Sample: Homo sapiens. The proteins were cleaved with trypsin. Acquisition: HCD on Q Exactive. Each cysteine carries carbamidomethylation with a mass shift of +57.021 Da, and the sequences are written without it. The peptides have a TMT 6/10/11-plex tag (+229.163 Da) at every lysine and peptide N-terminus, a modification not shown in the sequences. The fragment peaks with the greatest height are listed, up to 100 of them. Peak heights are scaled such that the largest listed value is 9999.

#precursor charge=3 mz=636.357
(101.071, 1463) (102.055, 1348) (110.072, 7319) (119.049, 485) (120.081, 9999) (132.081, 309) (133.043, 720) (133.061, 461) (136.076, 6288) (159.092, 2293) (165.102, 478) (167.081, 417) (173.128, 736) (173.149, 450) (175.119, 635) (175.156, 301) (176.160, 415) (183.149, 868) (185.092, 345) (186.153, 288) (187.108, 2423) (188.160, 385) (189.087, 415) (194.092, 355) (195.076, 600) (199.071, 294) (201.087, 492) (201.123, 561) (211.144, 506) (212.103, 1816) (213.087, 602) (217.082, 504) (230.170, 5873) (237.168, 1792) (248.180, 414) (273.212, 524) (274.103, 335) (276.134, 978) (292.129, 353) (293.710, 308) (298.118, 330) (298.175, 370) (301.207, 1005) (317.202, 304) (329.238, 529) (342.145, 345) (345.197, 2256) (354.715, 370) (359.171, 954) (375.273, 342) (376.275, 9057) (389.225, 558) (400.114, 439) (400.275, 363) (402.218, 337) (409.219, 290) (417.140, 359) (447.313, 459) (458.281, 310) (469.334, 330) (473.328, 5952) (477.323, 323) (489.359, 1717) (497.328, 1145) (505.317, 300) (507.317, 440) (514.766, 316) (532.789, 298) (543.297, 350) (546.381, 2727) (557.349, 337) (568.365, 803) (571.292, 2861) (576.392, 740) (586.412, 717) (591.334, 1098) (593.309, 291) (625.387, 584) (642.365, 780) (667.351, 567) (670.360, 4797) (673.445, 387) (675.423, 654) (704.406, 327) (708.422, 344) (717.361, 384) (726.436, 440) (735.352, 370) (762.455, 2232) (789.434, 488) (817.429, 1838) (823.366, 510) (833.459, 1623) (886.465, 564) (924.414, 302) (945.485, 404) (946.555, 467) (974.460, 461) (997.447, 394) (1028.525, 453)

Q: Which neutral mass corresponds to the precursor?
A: Multiplying (m/z − 1.00728) by 3 gives a neutral mass of 1906.049 Da.

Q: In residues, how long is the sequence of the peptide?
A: Its length is 13 residues.

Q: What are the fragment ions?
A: {"Imm-Q": 101.071, "Imm-E": 102.055, "Imm-F": 120.081, "cleaved tag": 230.170, "int SEG": 274.103, "a1": 317.202, "b1": 345.197, "y1": 376.275, "y2": 489.359, "a3": 543.297, "y3": 546.381, "b3": 571.292, "a4": 642.365, "b4": 670.360, "y4": 675.423, "y5": 762.455, "a5": 789.434, "b5": 817.429, "b6": 945.485, "b7-18": 1028.525}

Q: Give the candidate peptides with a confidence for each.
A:
#1 DPEVFQTVSEGLK [almost certain]

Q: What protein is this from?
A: EH domain-containing protein 3 (EHD3, Q9NZN3), residues 14 to 26.

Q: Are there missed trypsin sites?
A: None present.